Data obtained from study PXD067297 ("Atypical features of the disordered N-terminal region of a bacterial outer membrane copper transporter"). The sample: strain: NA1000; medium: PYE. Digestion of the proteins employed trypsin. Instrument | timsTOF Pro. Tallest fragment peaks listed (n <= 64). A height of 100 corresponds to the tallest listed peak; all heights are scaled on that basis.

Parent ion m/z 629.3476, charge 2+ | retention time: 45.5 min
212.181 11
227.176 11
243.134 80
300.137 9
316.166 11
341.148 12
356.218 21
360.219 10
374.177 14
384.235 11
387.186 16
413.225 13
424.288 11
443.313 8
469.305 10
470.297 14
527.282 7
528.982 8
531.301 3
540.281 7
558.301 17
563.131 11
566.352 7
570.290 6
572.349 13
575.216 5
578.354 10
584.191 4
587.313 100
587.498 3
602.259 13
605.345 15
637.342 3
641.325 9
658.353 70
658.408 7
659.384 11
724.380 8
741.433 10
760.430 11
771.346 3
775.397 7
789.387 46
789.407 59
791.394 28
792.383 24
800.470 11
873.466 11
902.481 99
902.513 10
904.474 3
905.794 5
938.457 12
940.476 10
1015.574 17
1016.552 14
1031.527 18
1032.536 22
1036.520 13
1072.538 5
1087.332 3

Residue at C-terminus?
That is arginine (R).

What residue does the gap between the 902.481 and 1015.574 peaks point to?
Here the gap is 113.093, a match for leucine or isoleucine (L/I) with its residue mass of 113.084.

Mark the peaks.
| m/z | ion |
|---|---|
| 587.313 | y5 |
| 658.353 | y6 +A |
| 789.387 | y7 +M |
| 902.481 | y8 +L |
| 1015.574 | y9 +L |
| 243.134 | b2 +LE |
| 356.218 | b3 +L |
| 469.305 | b4 +L |
| 570.290 | y5-17 |
| 641.325 | y6-17 |
| 227.176 | int(LL) |
| 300.137 | int(MAP) |
| 413.225 | int(LMAP) |

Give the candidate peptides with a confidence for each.
1. LELLMAPISDR | near certain

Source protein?
Tetratricopeptide repeat family protein (CCNA_00141, A0A0H3C4K3), residues 174 to 184.

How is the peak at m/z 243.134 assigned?
m/z 243.134 = b2; the first 2 residues (LE), charge 1+.

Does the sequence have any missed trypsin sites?
Zero missed sites.